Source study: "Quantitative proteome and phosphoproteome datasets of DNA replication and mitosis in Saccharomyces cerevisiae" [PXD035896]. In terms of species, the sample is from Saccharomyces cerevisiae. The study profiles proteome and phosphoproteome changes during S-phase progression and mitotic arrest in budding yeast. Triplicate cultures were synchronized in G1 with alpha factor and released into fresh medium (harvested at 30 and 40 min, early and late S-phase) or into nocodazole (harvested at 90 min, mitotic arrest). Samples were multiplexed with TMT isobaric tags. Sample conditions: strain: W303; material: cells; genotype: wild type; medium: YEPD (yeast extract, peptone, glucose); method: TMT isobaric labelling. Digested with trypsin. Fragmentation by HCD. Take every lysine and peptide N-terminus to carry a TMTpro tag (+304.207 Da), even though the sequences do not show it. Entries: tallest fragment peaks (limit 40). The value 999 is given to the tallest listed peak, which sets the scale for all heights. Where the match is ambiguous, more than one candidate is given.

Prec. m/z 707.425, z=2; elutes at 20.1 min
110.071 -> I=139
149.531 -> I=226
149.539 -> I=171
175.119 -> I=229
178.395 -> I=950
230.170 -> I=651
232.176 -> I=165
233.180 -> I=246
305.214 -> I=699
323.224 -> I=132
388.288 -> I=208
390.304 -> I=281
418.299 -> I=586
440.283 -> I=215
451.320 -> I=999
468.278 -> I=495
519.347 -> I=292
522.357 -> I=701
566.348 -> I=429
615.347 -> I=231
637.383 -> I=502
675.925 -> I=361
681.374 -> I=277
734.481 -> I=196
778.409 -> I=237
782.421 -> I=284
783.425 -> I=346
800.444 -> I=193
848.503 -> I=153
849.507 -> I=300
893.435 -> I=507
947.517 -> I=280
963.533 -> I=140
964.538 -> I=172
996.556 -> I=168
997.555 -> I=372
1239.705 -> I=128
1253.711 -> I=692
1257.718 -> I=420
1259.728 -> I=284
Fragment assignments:
451.320,y1
566.348,y2
782.421,y4
996.556,y6
418.299,b1
519.347,b2
848.503,b5
963.533,b6
390.304,a1
305.214,cleaved tag
Best match: ITLDTDK
Conf.: tentative
Alternatives: LTSIEDK (speculative); ITLTDDK (speculative)
Precursor neutral mass: 1412.835 Da